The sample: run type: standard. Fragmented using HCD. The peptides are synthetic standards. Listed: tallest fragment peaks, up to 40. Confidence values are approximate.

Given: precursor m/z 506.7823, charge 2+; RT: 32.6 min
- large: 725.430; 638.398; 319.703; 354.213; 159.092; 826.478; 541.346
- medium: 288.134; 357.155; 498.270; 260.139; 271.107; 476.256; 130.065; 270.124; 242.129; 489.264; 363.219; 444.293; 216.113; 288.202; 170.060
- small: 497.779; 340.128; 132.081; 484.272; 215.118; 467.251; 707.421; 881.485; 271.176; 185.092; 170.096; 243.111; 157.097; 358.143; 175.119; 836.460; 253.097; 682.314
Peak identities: 175.119 y1, 288.202 y2, 444.293 y4, 541.346 y5, 271.176 y5²⁺, 638.398 y6, 319.703 y6²⁺, 725.430 y7, 363.219 y7²⁺, 826.478 y8, 288.134 b2, 707.421 y7-H2O, 354.213 y7-H2O²⁺, 270.124 b2-H2O, 357.155 b3-H2O, 260.139 a2, 497.779 parent-H2O²⁺, 498.270 parent-NH3²⁺, 157.097 int(GV), 185.092 int(SP), 159.092 imm(W)
Best match: WTSPPGVIR (0.99)
Modifications: none; Formula: C47H73N13O12; Precursor error: -0.1 ppm; Matched intensity: 81%; Precursor neutral mass: 1011.550 Da; Stretches of unproven order: G6-V7